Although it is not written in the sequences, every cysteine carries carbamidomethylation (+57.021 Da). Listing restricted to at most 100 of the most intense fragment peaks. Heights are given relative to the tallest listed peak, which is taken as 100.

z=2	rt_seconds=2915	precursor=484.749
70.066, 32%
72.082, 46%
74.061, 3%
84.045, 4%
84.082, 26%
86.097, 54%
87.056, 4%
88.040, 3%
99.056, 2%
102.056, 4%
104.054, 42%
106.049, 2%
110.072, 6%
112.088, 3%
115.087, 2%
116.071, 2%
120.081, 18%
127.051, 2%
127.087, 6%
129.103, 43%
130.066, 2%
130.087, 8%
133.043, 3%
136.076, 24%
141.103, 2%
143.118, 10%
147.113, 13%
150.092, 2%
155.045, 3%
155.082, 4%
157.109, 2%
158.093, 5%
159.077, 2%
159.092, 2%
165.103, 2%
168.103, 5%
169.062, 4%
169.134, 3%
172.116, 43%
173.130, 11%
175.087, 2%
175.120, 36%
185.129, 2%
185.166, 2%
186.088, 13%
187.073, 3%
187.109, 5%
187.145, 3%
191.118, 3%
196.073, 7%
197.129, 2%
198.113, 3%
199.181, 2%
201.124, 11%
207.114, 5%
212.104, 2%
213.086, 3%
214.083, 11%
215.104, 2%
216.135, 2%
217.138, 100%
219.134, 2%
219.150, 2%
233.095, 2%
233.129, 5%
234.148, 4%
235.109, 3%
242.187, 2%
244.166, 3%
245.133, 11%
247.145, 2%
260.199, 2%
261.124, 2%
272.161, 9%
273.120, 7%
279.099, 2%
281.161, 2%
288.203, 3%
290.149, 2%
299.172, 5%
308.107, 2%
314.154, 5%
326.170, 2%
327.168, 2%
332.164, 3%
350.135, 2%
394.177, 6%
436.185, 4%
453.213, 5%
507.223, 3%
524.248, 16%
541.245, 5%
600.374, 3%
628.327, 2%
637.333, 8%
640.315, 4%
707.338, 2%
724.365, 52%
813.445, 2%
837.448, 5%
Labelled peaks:
* 217.138 = a2
* 86.097 = imm. L/I
* 724.365 = y6
* 104.054 = imm. M
* 175.120 = y1
* 136.076 = imm. Y
* 524.248 = y4
* 173.130 = IS-CO internal
* 245.133 = b2
* 201.124 = IS internal
* 272.161 = SLA internal
* 637.333 = y5
* 273.120 = y2-NH3
* 837.448 = y7
* 207.114 = AY-CO internal
* 453.213 = y3
* 314.154 = b3-H2O
* 158.093 = y1-NH3
* 436.185 = y3-NH3
* 332.164 = b3
* 507.223 = y4-NH3
* 88.040 = imm. D
* 235.109 = AY internal
* 112.088 = imm. R-NH3
* 290.149 = y2
* 707.338 = y6-NH3
* 350.135 = AYD internal
* 279.099 = YD internal
* 185.129 = LA internal
* 157.109 = y1-H2O
Proposed sequence: MISLAYDR
ID confidence: confident, 99%
Modified residues: none; Chemical formula: C42H69N11O13S; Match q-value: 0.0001; Protein match: Large ribosomal subunit protein bL25 (RplY, Q1Q7H1); Measured neutral mass: 967.483 Da; Order not shown by the fragments: none

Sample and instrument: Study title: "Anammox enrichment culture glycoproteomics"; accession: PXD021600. The study's record names Candidatus Kuenenia stuttgartensis and Candidatus Brocadia sapporoensis. Experimental condition: material: enrichment culture biomass. Digestion: trypsin. Instrument used: Q Exactive. Fragmentation used: HCD.